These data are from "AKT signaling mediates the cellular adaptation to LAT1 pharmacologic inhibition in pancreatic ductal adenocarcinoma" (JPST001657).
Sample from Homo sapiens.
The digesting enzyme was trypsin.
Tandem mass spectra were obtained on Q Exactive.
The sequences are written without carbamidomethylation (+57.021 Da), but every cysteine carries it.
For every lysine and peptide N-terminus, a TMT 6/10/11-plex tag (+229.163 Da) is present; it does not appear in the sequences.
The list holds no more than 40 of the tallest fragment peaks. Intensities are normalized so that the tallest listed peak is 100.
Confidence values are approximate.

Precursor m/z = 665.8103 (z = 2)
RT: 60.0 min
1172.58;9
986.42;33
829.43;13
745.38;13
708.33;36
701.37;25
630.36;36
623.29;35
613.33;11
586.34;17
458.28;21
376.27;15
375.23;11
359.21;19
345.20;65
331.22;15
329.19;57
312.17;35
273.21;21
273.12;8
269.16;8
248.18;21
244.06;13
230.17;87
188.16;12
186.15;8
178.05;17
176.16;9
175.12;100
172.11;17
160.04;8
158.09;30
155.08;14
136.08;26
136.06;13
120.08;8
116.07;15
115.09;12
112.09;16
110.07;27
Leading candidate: N[Deamidated]YDYSEPGR
Posterior probability: 98%
Mods: deamidation on N1
Molecular formula: C55[13C]4H84N13[15N]O21
Matched intensity: 56%
Bond coverage: 4 of 8
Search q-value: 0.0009
Protein's organism: Homo sapiens
Measured neutral mass: 1329.606 Da
Order not fixed by the main ion series: Y2-D3, Y4-E6, P7-G8
Interpreted peaks: y1 = 175.12; intact tag = 230.17; b1 = 345.20; y3 = 329.19; y6 = 708.33; y3-NH3 = 312.17; b3 = 623.29; y8 = 986.42; y1-NH3 = 158.09; imm(Y) = 136.08; imm(R-NH3) = 112.09; internal PG = 155.08